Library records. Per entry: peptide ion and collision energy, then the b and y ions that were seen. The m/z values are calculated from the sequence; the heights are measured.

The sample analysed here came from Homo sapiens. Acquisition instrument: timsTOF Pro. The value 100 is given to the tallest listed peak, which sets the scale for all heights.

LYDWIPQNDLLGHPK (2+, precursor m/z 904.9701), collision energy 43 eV
277.155[47%] [b2]
392.182[67%] [b3]
438.246[38%] [y4]
551.330[38%] [y5]
578.261[71%] [b4]
664.414[39%] [y6]
691.345[29%] [b5]
779.441[32%] [y7]
788.398[37%] [b6]
893.484[19%] [y8]
1021.543[10%] [y9]
1118.595[100%] [y10]
1231.679[22%] [y11]
1532.786[5%] [y13]

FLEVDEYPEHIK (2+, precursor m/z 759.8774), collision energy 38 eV
260.197[50%] [y2]
261.160[39%] [b2]
390.202[54%] [b3]
397.256[38%] [y3]
526.298[29%] [y4]
604.298[100%] [b5]
623.351[77%] [y5]
733.340[25%] [b6]
786.414[44%] [y6]
915.457[31%] [y7]
1030.484[65%] [y8]
1129.552[47%] [y9]
1258.595[49%] [y10]
1259.558[45%] [b10]
1371.679[54%] [y11]

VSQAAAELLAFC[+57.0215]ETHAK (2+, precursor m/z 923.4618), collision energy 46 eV
585.299[100%] [y5]
745.330[74%] [y6]
770.404[55%] [b8]
883.488[42%] [b9]
892.398[63%] [y7]
963.435[19%] [y8]
1076.519[40%] [y9]
1189.603[39%] [y10]
1531.757[37%] [y14]

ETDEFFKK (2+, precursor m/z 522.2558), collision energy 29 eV
275.208[62%] [y2]
422.276[43%] [y3]
569.345[46%] [y4]
698.387[100%] [y5]
813.414[83%] [y6]
914.462[74%] [y7]

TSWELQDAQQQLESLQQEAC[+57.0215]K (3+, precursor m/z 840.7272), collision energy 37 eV
504.209[51%] [b4]
507.223[66%] [y4]
603.295[36%] [y10++]
617.293[40%] [b5]
745.352[32%] [b6]
763.340[41%] [y6]
860.378[12%] [b7]
876.424[46%] [y7]
952.444[31%] [y16++]
963.456[100%] [y8]
1092.499[68%] [y9]
1428.675[68%] [b12]